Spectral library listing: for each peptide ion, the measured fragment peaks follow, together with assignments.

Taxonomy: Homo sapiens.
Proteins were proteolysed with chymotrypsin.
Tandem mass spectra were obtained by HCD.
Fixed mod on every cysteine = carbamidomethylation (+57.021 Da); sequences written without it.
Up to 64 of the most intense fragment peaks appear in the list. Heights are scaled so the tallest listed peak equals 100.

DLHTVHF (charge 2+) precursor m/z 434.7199
110.072, 100 H immonium
120.081, 46 F immonium
129.103, 4
132.102, 5
136.076, 8
138.067, 5
156.077, 4
159.092, 7
166.087, 31 y(1)
171.150, 7
182.082, 4
183.113, 4
188.071, 5
201.124, 77 a(2)
215.139, 5
224.127, 12
229.119, 8 b(2)
237.135, 9 VH internal
238.125, 14
239.114, 12 HT internal
247.130, 6
251.151, 6 LH internal
256.153, 4
272.161, 6
273.180, 10
276.146, 5
280.135, 4
285.135, 7 y(2)-H2O
303.146, 54 y(2)
311.659, 25 y(5)-H2O²⁺
320.172, 12
320.665, 63 y(5)²⁺
329.178, 8
338.183, 49 a(3)
348.168, 13 b(3)-H2O
352.181, 10 b(6)²⁺
361.186, 5
366.178, 25 b(3)
368.201, 5 y(6)-H2O²⁺
377.207, 8 y(6)²⁺
382.199, 4
402.215, 10 y(3)
425.715, 5 p-H2O²⁺
447.247, 7
449.215, 19 b(4)-H2O
457.232, 5
467.226, 17 b(4)
475.242, 14 HTVH internal
481.326, 5
503.262, 23 y(4)
509.321, 9
520.289, 4
548.284, 24 b(5)-H2O
552.363, 5
566.294, 9 b(5)
580.358, 9
604.286, 4
622.311, 8 y(5)-H2O
626.400, 6
637.379, 9
640.321, 22 y(5)
651.347, 5
660.384, 4
703.353, 4 b(6)
Match confidence: almost certain

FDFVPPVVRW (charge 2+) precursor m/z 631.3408
120.081, 28 F immonium
178.316, 2
217.098, 1
219.150, 6 FV-CO internal
235.108, 4 a(2)
247.145, 1 FV internal
263.103, 23 b(2)
284.185, 1
328.699, 3 y(5)²⁺
360.156, 1
361.199, 1 y(2)
362.172, 2 DFV internal
364.167, 1
377.225, 26 y(6)²⁺
382.177, 2 a(3)
410.172, 31 b(3)
460.268, 1 y(3)
463.235, 2
481.246, 5 a(4)
509.241, 2 b(4)
549.352, 3 PPVVR internal
567.363, 4
656.390, 10 y(5)
736.416, 4 y(6)-NH3
753.443, 100 y(6)
852.511, 7 y(7)
999.580, 5 y(8)
1114.607, 1 y(9)
Match confidence: almost certain

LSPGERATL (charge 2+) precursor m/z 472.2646
117.103, 6
120.081, 1
125.108, 1
129.103, 3
132.102, 3 y(1)
136.076, 1
155.082, 2 PG internal
155.118, 2
157.098, 1
173.129, 14 a(2)
179.049, 1
194.082, 2
197.129, 1
200.140, 1
201.124, 10 b(2)
211.108, 5
228.135, 8
229.155, 2
233.150, 1 y(2)
292.662, 1
297.655, 1
302.172, 2
306.660, 6
309.669, 2
315.665, 6
327.204, 2
349.204, 1
358.195, 13
363.202, 3 y(7)-H2O²⁺
372.207, 100 y(7)²⁺
415.724, 4 y(8)²⁺
420.229, 1
424.257, 3
440.227, 1 PGER internal
440.288, 2
460.289, 2 y(4)
511.264, 1 PGERA internal
519.331, 2
537.341, 3
589.332, 4 y(5)
612.312, 4 PGERAT internal
618.330, 7
630.323, 2
646.354, 27 y(6)
715.383, 23
743.407, 40 y(7)
830.439, 5 y(8)
840.423, 2
Match confidence: almost certain

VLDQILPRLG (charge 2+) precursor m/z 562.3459
120.081, 29
129.102, 4
133.061, 3
166.087, 40
178.312, 7
185.165, 64 a(2)
187.144, 3
197.129, 3
201.124, 3 LD-CO internal
213.160, 30 b(2)
215.139, 4
221.092, 4
229.119, 10 LD internal
230.078, 21
235.108, 8
240.098, 4
242.150, 5 QI internal
244.093, 18 DQ internal
246.077, 6
257.125, 4
258.109, 5
263.103, 7
281.114, 28
298.140, 3
302.151, 7
328.187, 10 b(3)
340.151, 3
343.162, 11
345.214, 5
345.226, 3 y(3)
357.178, 18 LDQ internal
360.189, 3
369.141, 4
386.168, 3
389.751, 7
425.252, 4 y(4)-NH3
442.278, 71 y(4)
454.194, 3
456.246, 14 b(4)
468.210, 3
470.262, 7 LDQI internal
471.221, 5
491.578, 4
491.913, 4
524.309, 3
541.336, 4 a(5)
555.362, 71 y(5)
569.331, 8 b(5)
599.280, 4
600.282, 4
668.447, 52 y(6)
688.337, 3
711.299, 4
712.299, 8
728.322, 5
729.325, 8
736.863, 4
779.479, 8
796.505, 34 y(7)
825.384, 3
894.507, 6 y(8)-NH3
911.532, 100 y(8)
975.454, 3
1024.616, 11 y(9)
Match confidence: almost certain